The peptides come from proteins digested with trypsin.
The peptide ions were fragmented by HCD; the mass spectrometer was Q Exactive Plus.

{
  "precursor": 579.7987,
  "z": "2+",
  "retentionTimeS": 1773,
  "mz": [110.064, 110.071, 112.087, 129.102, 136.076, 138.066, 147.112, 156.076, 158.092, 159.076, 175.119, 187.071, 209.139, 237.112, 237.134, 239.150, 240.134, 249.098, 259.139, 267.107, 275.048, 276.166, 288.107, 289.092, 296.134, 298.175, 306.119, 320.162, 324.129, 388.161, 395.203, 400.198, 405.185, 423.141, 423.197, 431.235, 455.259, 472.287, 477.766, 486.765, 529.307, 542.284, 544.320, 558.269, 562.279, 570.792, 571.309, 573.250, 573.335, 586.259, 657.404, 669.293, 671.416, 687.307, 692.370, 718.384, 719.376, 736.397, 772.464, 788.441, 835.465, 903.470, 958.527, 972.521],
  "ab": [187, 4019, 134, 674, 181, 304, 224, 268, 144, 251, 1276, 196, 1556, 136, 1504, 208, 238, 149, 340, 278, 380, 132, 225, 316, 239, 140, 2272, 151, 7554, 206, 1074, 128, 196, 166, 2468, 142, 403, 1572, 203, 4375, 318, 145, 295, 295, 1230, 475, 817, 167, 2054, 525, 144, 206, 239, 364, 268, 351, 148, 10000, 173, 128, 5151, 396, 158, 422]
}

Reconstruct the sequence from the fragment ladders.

Taking the precursor at m/z 579.7987 with its charge of 2+, we get a neutral mass of 1157.583 Da.

From a start of water plus a proton (19.018), the y ions read from the C-terminal end:
y1 175.119: +156.101 = R
y2 276.166: +101.047 = T
y4 472.287: +196.121 = perhaps P + V (order unknown)
y5 573.335: +101.048 = T
y6 736.397: +163.062 = Y
y7 835.465: +99.068 = V
y8 972.521: +137.056 = H
Interval from the last y ion to the full peptide (MH+): 186.07 = perhaps W, or A + D, or E + G (order unknown)

b-ion ladder, read starting at the N-terminus, from a single proton (1.007):
b 187.071: +186.064 = perhaps W, or A + D, or E + G (order unknown)
b 324.129: +137.058 = H
b 423.197: +99.068 = V
b 586.259: +163.062 = Y
b 687.307: +101.048 = T

So far the sequence reads [186.064 Da]HVYT[196.121 Da]TR, with masses in place of the unread parts.

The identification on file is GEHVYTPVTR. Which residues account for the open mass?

186.064: GE, 186.064 by calculation
196.121: PV, 196.121 by calculation
Total: 1157.583 Da calculated, 1157.583 Da from the precursor.

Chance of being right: 0.99
Fragment ions: 736.397 [y6] | 324.129 [b3] | 835.465 [y7] | 486.765 [y8++] | 110.071 [imm. H] | 423.197 [b4] | 306.119 [b3-H2O] | 573.335 [y5] | 472.287 [y4] | 209.139 [internal HV-CO] | 237.134 [internal HV] | 175.119 [y1] | 395.203 [a4] | 586.259 [b5] | 570.792 [precursor-H2O++] | 972.521 [y8] | 455.259 [y4-NH3] | 687.307 [b6] | 718.384 [y6-H2O] | 259.139 [y2-NH3] | 558.269 [a5] | 267.107 [internal EH] | 159.076 [a2] | 296.134 [a3] | 669.293 [b6-H2O] | 187.071 [b2] | 405.185 [b4-H2O] | 136.076 [imm. Y] | 249.098 [internal EH-H2O] | 719.376 [y6-NH3] | 542.284 [y9-H2O++] | 158.092 [y1-NH3] | 298.175 [internal TPV] | 112.087 [imm. R-NH3] | 276.166 [y2] | 400.198 [internal HVY]
Another precursor seems to contribute: QKDMLLQQR (2+), giving 431.235 [y3] | 544.320 [y4] | 657.404 [y5] | 788.441 [y6] | 903.470 [y7]